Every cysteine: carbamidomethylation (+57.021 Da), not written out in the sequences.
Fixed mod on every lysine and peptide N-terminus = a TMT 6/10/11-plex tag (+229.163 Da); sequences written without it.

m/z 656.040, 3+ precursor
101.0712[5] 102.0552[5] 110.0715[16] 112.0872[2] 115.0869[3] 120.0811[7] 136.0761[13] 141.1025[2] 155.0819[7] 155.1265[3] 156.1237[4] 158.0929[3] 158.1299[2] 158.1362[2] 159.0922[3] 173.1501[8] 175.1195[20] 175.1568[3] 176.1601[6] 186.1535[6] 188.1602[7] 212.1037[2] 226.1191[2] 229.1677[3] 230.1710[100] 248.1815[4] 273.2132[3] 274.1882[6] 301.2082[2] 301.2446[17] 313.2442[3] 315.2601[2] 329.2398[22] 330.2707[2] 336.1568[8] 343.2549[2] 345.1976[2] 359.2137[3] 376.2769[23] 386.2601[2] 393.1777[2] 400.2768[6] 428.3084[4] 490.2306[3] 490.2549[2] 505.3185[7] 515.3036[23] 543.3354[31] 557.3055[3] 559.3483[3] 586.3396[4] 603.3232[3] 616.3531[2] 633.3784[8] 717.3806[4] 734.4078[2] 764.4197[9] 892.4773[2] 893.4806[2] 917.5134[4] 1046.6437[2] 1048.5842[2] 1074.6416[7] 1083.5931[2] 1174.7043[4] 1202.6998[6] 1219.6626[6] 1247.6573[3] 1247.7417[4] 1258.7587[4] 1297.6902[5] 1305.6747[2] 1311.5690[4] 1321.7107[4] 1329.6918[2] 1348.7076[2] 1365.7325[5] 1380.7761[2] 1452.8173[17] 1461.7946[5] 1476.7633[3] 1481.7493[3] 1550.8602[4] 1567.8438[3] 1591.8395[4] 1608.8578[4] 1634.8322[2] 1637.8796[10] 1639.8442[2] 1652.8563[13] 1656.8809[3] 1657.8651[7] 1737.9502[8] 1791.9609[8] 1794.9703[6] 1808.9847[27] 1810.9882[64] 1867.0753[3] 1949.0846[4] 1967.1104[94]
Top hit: VADAMKQMQEK (near certain, 99%)
Chemical formula: C76[13C]12H151N18[15N]3O24S2; Matched intensity: 34%; Bonds covered: 10 of 10; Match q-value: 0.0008; Source protein: Synaptic vesicle membrane protein VAT-1 homolog (VAT1, Q99536); Species: Homo sapiens; Precursor neutral mass: 1965.098 Da; Order not fixed by the main ion series: none
Assigned peaks: 101.07 Imm-Q | 102.06 Imm-E | 230.17 cleaved tag | 301.24 a1 | 329.24 b1 | 376.28 y1 | 400.28 b2 | 505.32 y2 | 515.30 b3 | 586.34 b4 | 616.35 y3-NH3 | 633.38 y3 | 717.38 b5 | 764.42 y4 | 892.48 y5 | 893.48 y5 isotope | 1046.64 a6 | 1074.64 b6 | 1174.70 a7 | 1202.70 b7 | 1380.78 y7 | 1461.79 b9 | 1637.88 y10

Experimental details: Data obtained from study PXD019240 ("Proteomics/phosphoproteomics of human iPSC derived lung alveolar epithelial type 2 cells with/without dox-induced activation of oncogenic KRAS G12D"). Species: Homo sapiens. Protease used: trypsin. Instrument | Q Exactive HF-X. Multiply charged fragments may be listed at their singly charged m/z, since the data were charge-deconvoluted.